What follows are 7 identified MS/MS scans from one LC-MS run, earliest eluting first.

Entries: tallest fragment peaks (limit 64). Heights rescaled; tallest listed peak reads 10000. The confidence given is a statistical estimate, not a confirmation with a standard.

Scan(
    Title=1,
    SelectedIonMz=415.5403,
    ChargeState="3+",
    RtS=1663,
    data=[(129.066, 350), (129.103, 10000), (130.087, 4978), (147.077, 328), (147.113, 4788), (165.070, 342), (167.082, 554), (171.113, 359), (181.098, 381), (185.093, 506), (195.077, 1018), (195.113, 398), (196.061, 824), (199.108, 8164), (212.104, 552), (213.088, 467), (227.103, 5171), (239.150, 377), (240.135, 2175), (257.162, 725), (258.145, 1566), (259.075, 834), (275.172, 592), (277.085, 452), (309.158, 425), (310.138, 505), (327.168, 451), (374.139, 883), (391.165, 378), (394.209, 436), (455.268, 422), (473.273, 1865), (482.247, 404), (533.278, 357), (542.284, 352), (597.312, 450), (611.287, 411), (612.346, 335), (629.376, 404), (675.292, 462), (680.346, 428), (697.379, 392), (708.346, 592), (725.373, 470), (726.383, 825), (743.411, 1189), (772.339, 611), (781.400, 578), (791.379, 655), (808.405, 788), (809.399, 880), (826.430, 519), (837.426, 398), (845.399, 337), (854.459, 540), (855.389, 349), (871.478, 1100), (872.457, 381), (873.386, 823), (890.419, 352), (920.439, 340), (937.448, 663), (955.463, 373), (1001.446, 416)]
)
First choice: PEM(+15.99)QNRPTQK
Confidence: 0.99
Molecular formula: C50H85N17O18S
Intensity explained: 67%
Backbone bonds with an ion: 7 of 9
Residues whose order the peaks leave open: P1-E2, P7-T8
Annotation:
147.113: y1
275.172: y2
473.273: y4
629.376: y5
743.411: y6
871.478: y7
227.103: b2
374.139: b3
772.339: b6
129.103: y1-H2O
130.087: y1-NH3
257.162: y2-H2O
258.145: y2-NH3
612.346: y5-NH3
310.138: b3-CH4SO
708.346: b6-CH4SO
199.108: a2
394.209: parent-CH4SO+++
259.075: internal EM(+15.99)-H2O
277.085: internal EM(+15.99)
309.158: internal PTQ-H2O
327.168: internal PTQ

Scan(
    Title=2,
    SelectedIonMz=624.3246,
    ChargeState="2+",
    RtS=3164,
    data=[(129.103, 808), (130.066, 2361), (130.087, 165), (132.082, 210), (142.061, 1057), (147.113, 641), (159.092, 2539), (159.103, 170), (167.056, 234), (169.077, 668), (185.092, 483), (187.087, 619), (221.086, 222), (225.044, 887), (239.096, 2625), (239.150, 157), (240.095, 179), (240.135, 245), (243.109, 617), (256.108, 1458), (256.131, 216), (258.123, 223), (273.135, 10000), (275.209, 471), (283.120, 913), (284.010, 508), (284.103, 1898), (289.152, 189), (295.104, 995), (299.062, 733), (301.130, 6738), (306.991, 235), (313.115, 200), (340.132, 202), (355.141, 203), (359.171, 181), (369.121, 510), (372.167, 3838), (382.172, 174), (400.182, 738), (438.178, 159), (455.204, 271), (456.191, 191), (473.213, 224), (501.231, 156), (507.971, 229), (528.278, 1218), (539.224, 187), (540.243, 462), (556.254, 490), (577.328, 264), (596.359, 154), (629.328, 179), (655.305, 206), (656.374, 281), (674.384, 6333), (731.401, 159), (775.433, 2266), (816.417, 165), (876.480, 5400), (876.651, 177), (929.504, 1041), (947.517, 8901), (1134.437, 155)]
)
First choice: NWATTPSSQKK
Confidence: 0.99
Molecular formula: C54H86N16O18
Intensity explained: 76%
Backbone bonds with an ion: 7 of 10
Residues whose order the peaks leave open: N1-W2, S7-Q9
Annotation:
147.113: y1
275.209: y2
577.328: y5
674.384: y6
775.433: y7
876.480: y8
947.517: y9
301.130: b2
372.167: b3
473.213: b4
129.103: y1-H2O
130.087: y1-NH3
656.374: y6-H2O
929.504: y9-H2O
283.120: b2-H2O
284.103: b2-NH3
355.141: b3-NH3
455.204: b4-H2O
456.191: b4-NH3
556.254: b5-H2O
273.135: a2
185.092: internal PS
258.123: internal WA
359.171: internal WAT
400.182: internal PSSQ
528.278: internal PSSQK
159.092: imm(W)

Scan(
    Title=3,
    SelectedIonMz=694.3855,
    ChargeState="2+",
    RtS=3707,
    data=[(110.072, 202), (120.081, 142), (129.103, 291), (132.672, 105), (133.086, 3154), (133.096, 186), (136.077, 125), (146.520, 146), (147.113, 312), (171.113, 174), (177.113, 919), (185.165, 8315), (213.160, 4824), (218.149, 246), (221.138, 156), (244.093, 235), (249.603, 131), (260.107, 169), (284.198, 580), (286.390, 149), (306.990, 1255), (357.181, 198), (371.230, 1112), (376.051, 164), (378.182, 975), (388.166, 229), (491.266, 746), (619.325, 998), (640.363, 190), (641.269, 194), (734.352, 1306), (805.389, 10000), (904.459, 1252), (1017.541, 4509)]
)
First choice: ELKIVADQLC(+57.02)AK
Confidence: 0.99
Molecular formula: C60H106N16O19S
Intensity explained: 83%
Backbone bonds with an ion: 9 of 11
Residues whose order the peaks leave open: E1-K3
Annotation:
147.113: y1
218.149: y2
378.182: y3
491.266: y4
619.325: y5
734.352: y6
805.389: y7
904.459: y8
1017.541: y9
371.230: b3
129.103: y1-H2O
171.113: internal VA
185.165: internal IV-CO
213.160: internal IV
244.093: internal DQ
284.198: internal IVA
357.181: internal DQL

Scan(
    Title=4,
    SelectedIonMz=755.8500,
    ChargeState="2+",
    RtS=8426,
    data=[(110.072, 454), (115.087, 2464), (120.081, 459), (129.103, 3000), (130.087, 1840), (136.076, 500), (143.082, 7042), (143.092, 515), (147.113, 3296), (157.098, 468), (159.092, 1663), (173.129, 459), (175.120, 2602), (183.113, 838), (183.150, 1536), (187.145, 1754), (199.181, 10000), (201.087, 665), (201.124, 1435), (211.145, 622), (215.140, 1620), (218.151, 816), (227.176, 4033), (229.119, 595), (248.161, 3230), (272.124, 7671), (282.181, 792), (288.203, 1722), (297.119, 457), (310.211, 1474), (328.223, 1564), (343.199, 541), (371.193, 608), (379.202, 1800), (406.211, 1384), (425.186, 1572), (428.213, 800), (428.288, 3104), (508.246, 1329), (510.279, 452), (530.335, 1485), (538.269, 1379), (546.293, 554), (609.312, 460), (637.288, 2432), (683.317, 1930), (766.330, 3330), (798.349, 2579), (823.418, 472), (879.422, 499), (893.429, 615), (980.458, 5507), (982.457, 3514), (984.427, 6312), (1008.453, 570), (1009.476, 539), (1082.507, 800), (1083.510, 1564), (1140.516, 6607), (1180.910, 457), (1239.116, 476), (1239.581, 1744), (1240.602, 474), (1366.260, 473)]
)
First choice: AAEVGVWDNYC(+57.02)VK
Confidence: 0.90
Molecular formula: C67H99N17O21S
Intensity explained: 41%
Backbone bonds with an ion: 9 of 12
Residues whose order the peaks leave open: N9-Y10, C11-V12
Annotation:
147.113: y1
406.211: y3
683.317: y5
798.349: y6
984.427: y7
1140.516: y9
1239.581: y10
143.082: b2
272.124: b3
371.193: b4
428.213: b5
129.103: y1-H2O
130.087: y1-NH3
115.087: a2
343.199: a4
136.076: imm(Y)
159.092: imm(W)

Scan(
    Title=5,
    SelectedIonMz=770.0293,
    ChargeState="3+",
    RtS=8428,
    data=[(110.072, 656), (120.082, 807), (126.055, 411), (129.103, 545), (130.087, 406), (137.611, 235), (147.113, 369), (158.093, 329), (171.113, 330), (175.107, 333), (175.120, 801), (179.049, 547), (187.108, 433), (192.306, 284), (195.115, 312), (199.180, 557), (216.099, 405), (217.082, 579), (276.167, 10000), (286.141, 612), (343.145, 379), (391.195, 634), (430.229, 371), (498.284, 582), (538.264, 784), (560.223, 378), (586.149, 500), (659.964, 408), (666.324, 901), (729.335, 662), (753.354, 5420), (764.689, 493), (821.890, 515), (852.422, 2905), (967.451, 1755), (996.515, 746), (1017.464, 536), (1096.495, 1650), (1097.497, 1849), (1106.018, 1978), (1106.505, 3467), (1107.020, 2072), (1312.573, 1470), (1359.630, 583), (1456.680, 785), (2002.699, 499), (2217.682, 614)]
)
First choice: PPFRPC(+57.02)LQSEEDVSQFDTR
Confidence: 0.99
Molecular formula: C99H150N28O34S
Intensity explained: 67%
Backbone bonds with an ion: 13 of 18
Residues whose order the peaks leave open: F3-R4, P5-Q8, S9-E10
Annotation:
175.120: y1
276.167: y2
391.195: y3
538.264: y4
666.324: y5
753.354: y6
852.422: y7
967.451: y8
1096.495: y9
1312.573: y11
1106.018: y18++
195.115: b2
498.284: b4
996.515: b8
821.890: b14++
158.093: y1-NH3
1097.497: y18-NH3++
187.108: internal VS
216.099: internal QS
217.082: internal SE
120.082: imm(F)

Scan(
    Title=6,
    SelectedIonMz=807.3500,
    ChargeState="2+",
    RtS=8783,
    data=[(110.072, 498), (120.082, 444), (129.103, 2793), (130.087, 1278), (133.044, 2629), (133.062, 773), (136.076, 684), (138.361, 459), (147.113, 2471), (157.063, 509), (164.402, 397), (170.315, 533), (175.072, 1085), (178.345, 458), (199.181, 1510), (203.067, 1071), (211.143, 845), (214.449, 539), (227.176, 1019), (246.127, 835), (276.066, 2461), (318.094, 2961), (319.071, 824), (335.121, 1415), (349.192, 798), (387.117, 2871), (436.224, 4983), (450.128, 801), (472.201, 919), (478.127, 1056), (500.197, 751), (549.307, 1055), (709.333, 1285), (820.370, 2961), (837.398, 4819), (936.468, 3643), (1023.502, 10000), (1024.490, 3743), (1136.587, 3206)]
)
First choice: SDDC(+57.02)LSVQC(+57.02)LSAMK
Confidence: 0.99
Molecular formula: C63H108N18O25S3
Intensity explained: 72%
Backbone bonds with an ion: 11 of 13
Residues whose order the peaks leave open: S1-D2, A12-M13
Annotation:
147.113: y1
349.192: y3
436.224: y4
549.307: y5
709.333: y6
837.398: y7
936.468: y8
1023.502: y9
1136.587: y10
203.067: b2
318.094: b3
478.127: b4
129.103: y1-H2O
130.087: y1-NH3
820.370: y7-NH3
175.072: a2
450.128: a4
276.066: internal DC(+57.02)
133.044: imm(C(cam))

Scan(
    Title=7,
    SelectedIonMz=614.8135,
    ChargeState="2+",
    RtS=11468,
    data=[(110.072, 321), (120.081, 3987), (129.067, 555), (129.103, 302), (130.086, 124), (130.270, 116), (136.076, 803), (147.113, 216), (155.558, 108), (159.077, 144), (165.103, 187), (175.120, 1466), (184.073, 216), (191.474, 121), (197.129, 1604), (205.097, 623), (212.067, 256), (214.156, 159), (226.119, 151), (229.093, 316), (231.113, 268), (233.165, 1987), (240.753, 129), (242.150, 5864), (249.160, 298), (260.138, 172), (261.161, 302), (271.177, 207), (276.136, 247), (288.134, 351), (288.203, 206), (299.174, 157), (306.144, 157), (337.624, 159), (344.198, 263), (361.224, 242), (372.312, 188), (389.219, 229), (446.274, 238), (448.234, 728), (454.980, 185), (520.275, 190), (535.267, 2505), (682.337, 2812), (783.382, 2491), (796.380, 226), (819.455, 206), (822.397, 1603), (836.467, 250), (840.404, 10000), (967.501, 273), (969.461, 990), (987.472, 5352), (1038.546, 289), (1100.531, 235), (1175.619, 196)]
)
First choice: GALFGTFSC(+57.02)LR
Confidence: 0.99
Molecular formula: C55H85N15O15S
Intensity explained: 83%
Backbone bonds with an ion: 9 of 10
Residues whose order the peaks leave open: G1-A2
Annotation:
175.120: y1
288.203: y2
448.234: y3
535.267: y4
682.337: y5
783.382: y6
840.404: y7
987.472: y8
129.067: b2
242.150: b3
389.219: b4
271.177: y2-NH3
822.397: y7-H2O
969.461: y8-H2O
214.156: a3
361.224: a4
159.077: internal GT
205.097: internal FG
233.165: internal LF-CO
261.161: internal LF
288.134: internal FGT-H2O
306.144: internal FGT
120.081: imm(F)

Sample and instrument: The biological material was derived from Homo sapiens. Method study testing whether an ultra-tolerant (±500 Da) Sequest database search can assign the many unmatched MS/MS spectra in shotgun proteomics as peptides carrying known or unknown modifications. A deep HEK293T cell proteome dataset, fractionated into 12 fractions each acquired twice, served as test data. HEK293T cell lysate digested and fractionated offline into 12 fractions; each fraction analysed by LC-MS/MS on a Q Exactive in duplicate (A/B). Conditions of this sample: strain: HEK293T; material: cells; method: Q Exactive, data-dependent MS/MS. Fragment ions were generated by HCD.